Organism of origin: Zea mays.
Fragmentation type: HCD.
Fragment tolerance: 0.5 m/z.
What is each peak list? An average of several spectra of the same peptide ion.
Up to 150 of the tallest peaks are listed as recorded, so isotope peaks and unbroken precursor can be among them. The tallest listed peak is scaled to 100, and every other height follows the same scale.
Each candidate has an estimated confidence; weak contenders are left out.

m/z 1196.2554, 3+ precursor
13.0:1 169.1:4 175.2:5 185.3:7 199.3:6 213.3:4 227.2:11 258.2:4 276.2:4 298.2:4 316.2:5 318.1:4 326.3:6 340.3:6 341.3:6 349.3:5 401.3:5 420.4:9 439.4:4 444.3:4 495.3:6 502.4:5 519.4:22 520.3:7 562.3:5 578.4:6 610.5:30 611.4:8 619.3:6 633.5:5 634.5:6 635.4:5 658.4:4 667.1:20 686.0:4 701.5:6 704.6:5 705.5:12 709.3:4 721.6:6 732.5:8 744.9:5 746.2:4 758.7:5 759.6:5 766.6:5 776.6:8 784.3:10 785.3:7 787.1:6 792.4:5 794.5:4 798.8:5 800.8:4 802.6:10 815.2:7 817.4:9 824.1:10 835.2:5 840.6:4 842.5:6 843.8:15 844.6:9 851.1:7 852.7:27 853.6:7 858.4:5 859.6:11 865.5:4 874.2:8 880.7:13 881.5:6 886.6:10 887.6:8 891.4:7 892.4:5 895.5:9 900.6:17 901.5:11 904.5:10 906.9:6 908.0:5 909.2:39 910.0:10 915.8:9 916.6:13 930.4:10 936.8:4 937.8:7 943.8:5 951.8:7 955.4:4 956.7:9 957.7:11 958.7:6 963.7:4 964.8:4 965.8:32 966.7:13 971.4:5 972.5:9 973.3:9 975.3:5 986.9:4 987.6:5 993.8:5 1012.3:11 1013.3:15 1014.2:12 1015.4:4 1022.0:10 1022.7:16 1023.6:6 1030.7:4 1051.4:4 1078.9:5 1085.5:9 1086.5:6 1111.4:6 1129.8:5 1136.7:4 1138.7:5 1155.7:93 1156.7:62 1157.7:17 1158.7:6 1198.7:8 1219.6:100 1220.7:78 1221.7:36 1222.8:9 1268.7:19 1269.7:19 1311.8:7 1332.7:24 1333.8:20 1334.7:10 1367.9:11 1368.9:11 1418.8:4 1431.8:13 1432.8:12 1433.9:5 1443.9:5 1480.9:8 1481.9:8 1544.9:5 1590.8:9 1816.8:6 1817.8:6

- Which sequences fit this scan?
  {"AVDDSMINEYAGHNDAILLIVIPAM[Oxidation]QAADVASSR": 0.99}

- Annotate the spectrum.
  1219.6 = y12, 1220.7 = y12 13C, 909.2 = b17++, 965.8 = b18++, 610.5 = y12++, 852.7 = b16++, 1332.7 = y13, 519.4 = y5, 667.1 = y13++, 1333.8 = y13 13C, 1268.7 = b24++, 1013.3 = b19-H2O++, 1431.8 = y14, 1432.8 = y14 13C, 705.5 = y7, 1022.0 = b19++, 904.5 = y9, 956.7 = b18-H2O++, 420.4 = y4, 732.5 = b7, 776.6 = y8, 520.3 = y5 13C, 619.3 = b6, 1816.8 = b17, 634.5 = y6, 1817.8 = b17 13C, 349.3 = y3, 401.3 = b4, 1544.9 = y15, 1138.7 = b10, 1051.4 = y10, 258.2 = a3

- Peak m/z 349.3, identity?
  The identity of the m/z 349.3 peak is y3: the last 3 residues (SSR), charge 1+.

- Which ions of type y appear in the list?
  y3, y4, y5, y6, y7, y8, y9, y10, y12, y13, y14 and y15.